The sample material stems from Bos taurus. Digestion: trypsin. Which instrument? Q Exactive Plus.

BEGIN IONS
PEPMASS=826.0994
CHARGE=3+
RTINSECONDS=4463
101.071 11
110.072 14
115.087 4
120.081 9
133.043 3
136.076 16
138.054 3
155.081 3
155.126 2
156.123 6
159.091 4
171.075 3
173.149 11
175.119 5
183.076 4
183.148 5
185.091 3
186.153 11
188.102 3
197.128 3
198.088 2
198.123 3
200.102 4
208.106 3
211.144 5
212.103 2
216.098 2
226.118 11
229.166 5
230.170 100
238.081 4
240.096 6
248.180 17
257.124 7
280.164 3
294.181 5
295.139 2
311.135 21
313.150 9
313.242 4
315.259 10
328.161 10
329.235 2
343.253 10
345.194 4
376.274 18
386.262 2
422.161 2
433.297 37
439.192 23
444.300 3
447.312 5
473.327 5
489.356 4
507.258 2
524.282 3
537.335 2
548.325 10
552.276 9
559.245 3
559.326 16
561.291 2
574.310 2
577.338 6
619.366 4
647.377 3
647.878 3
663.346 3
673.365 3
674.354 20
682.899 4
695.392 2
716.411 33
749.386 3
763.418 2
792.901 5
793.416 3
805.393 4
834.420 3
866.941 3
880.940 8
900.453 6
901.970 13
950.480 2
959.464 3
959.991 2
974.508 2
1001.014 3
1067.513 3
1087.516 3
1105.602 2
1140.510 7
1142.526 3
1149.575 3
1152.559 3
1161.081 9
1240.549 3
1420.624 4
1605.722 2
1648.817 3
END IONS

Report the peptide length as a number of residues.
16 residues in total.

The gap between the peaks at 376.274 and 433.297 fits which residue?
Here the gap is 57.023, a match for glycine (G) with its residue mass of 57.021.

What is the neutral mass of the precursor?
Multiplying (m/z − 1.00728) by 3 gives a neutral mass of 2475.276 Da.

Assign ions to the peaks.
y1 = 376.274; y2 = 433.297; y4 = 619.366; y5 = 716.411; y6++ = 537.335; y8++ = 647.377; y9++ = 682.899; y12++ = 901.970; y15++ = 1067.513; b1 = 343.253; b2 = 444.300; b3 = 559.326; b4 = 674.354; b5 = 805.393; b9 = 1240.549; b11++ = 880.940; y13-H2O++ = 950.480; a1 = 315.259; imm. F = 120.081; imm. C(cam) = 133.043; imm. Y = 136.076; intact tag = 230.170; y8++ isotope = 647.878

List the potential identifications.
1. [TMT6plex]-ITDN[Deamidated]MFC[Carbamidomethyl]AGYK[TMT6plex]PGEGK[TMT6plex]	0.99

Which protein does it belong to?
Prothrombin (F2, P00735), residues 547 to 562.

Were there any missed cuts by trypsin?
Count: 0.

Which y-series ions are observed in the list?
y1, y2, y4, y5, y6, y8, y9, y12 and y15.

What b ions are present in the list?
b1, b2, b3, b4, b5, b9 and b11.